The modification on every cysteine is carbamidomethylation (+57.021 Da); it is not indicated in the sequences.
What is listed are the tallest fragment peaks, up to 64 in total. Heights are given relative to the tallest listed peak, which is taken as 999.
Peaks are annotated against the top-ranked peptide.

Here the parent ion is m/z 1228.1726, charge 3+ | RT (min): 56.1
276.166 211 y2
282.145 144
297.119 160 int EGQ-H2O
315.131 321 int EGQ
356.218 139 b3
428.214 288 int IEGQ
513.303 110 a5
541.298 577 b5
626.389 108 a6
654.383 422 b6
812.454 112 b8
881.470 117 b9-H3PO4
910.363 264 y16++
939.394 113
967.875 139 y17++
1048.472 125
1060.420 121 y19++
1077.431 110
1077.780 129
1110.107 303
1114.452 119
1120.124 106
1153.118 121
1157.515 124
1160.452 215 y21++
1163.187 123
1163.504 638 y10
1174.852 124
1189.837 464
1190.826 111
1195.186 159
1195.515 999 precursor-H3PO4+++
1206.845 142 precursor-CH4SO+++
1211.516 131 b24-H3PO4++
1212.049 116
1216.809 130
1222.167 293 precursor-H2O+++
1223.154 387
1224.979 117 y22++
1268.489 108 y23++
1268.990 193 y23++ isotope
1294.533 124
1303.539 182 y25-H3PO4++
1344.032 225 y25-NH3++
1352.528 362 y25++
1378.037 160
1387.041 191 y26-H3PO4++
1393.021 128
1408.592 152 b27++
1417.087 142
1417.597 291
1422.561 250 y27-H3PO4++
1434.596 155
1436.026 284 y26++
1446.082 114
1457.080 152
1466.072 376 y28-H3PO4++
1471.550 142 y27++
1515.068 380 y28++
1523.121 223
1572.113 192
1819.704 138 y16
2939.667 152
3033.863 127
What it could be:
#1 LIEGQISAS[+79.9663]PASEEAGQN[+0.9840]GHHAS[+79.9663]SPQAEEM[+15.9949]GETR, highly likely, 90%
PTMs: phosphorylation on S9, deamidation on N18, phosphorylation on S23 and oxidation on M30
Chemical formula: C142H226N44O65P2S
Matched intensity: 63%
Backbone bonds with an ion: 15 of 33
Neutral mass: 3681.496 Da
Order not fixed by the main ion series: L1-E3, G4-Q5, P10-A11, E14-A15, G16-Q17, G19-S24, P25-A27, E28-E32, T33-R34

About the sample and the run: The biological material was derived from Arabidopsis thaliana. Conditions of this sample: strain: Col-0; genotype: wild type; material: root; treatment: abscisic acid (ABA); dose: 50 µM; time: 0 min; extract: phosphopeptide enrichment (HAMMOC). Enzyme used for proteolysis: trypsin. The fragmentation method was HCD, and the measurements were made on Q Exactive.